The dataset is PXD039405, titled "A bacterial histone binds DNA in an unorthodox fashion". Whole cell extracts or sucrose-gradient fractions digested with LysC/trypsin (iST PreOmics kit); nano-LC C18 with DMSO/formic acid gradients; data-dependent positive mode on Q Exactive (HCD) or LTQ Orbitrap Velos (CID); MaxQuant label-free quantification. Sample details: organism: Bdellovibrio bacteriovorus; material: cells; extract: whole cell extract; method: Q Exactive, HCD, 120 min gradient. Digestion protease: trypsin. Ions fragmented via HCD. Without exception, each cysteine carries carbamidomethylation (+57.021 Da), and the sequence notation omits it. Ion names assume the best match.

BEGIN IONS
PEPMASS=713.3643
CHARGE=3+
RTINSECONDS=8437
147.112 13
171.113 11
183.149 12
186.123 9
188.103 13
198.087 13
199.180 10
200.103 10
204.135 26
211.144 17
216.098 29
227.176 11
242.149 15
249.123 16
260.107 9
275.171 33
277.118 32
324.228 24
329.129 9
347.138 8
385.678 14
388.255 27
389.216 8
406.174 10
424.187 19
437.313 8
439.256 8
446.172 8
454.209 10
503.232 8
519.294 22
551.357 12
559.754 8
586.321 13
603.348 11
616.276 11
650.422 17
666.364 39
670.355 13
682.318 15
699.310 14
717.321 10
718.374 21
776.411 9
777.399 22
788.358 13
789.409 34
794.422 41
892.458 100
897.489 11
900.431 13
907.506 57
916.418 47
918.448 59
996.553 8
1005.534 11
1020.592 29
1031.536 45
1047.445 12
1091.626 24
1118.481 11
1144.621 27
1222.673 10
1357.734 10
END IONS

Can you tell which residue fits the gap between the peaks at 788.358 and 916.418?
The distance between the peaks is 128.060, which fits the residue mass of glutamine (Q), 128.059.

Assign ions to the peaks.
147.11 = y1 +K; 204.14 = y2 +G; 275.17 = y3 +A; 388.26 = y4 +L; 519.29 = y5 +M; 666.36 = y6 +F; 794.42 = y7 +Q; 907.51 = y8 +L; 1020.59 = y9 +L; 1091.63 = y10 +A; 1222.67 = y11 +M; 171.11 = b2 +VA; 616.28 = b6; 717.32 = b7 +T; 788.36 = b8 +A; 916.42 = b9 +Q; 186.12 = y2-18; 777.40 = y7-17; 699.31 = b7-18; 242.15 = int LAG; 389.22 = int LQF; 446.17 = int AMQD

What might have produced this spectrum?
VAMQDATAQMALLQFMLAGK
How sure: 99%

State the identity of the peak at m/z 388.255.
mz=388.255; ion=y4; description=the last 4 residues (LAGK), charge 1+